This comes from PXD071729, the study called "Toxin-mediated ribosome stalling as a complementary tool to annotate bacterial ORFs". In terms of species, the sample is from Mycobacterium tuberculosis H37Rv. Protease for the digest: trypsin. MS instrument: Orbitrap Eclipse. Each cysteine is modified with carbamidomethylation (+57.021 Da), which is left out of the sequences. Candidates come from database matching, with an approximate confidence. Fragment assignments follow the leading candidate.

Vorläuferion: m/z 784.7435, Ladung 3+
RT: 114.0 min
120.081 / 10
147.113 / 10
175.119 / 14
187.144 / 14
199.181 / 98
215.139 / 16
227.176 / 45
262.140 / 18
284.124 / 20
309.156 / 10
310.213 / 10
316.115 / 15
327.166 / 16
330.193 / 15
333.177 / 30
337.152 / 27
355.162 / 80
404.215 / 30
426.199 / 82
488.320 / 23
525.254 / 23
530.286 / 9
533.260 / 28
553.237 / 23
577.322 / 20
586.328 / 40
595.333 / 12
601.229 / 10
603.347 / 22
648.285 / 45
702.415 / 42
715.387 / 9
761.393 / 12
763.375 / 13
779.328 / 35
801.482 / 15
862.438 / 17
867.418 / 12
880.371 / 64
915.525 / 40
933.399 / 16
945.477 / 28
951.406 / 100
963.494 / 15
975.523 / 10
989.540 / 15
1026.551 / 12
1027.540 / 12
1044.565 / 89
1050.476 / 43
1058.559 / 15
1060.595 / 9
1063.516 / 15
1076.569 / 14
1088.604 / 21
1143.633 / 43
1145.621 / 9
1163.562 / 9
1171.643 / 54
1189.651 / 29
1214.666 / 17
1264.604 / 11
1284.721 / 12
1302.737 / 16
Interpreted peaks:
951.406  y9
199.181  a2
880.371  y8
1171.643  b11-H2O
227.176  b2
648.285  y6
1050.476  y10
586.328  b11-H2O^2
779.328  y7
333.177  y3
404.215  y4
1189.651  b11
533.260  y5
1088.604  b10
262.140  y2
933.399  y9-H2O
215.139  LT internal
1302.737  b12
1063.516  y20^2
316.115  DEA internal
989.540  b9
187.144  LT-CO internal
1284.721  b12-H2O
595.333  b11^2
761.393  b7-H2O
1264.604  y12
147.113  y1
310.213  b3-H2O
1163.562  y11
ID: ILTEANHPLVTLVATMDEAADK (prob. 99%)
PTMs: none; Precursor mass error: +1.9 ppm; Matched intensity: 51%; Bonds covered: 14 of 21; Source protein: Succinate--CoA ligase [ADP-forming] subunit beta (sucC, P9WGC5); Organism: Mycobacterium tuberculosis; Precursor neutral mass: 2351.209 Da